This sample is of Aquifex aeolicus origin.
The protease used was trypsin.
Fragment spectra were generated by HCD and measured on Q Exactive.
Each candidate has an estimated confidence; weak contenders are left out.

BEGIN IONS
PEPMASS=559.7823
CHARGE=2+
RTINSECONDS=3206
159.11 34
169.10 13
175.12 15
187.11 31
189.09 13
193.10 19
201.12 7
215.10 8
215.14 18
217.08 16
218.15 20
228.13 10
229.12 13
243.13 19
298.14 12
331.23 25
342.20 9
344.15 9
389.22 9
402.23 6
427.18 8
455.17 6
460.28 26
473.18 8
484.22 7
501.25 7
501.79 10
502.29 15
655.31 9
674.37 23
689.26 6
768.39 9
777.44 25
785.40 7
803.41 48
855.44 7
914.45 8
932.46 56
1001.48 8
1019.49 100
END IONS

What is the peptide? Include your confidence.
VSEEDVELAK
Confidence: 0.99

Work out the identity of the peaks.
159.11 (a_2), 169.10 (b_2-H2O), 187.11 (b_2), 189.09 (SE-CO internal), 201.12 (y_2-NH3), 215.10 (DV internal), 215.14 (EL-CO internal), 217.08 (SE internal), 218.15 (y_2), 229.12 (VE internal), 243.13 (EL internal), 298.14 (b_3-H2O), 331.23 (y_3), 342.20 (VEL internal), 344.15 (EDV internal), 427.18 (b_4-H2O), 460.28 (y_4), 473.18 (EEDV internal), 501.25 (y_9-H2O++), 674.37 (y_6), 785.40 (y_7-H2O), 803.41 (y_7), 914.45 (y_8-H2O), 932.46 (y_8), 1001.48 (y_9-H2O), 1019.49 (y_9)

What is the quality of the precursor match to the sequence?
The computed m/z is 559.7824; the error is therefore -0.2 ppm.

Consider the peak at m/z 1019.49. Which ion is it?
m/z 1019.49 is assigned as y_9, that is, the last 9 residues (SEEDVELAK), charge 1+.

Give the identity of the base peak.
The peak at m/z 1019.49 is the ion y_9, which here means the last 9 residues (SEEDVELAK), charge 1+.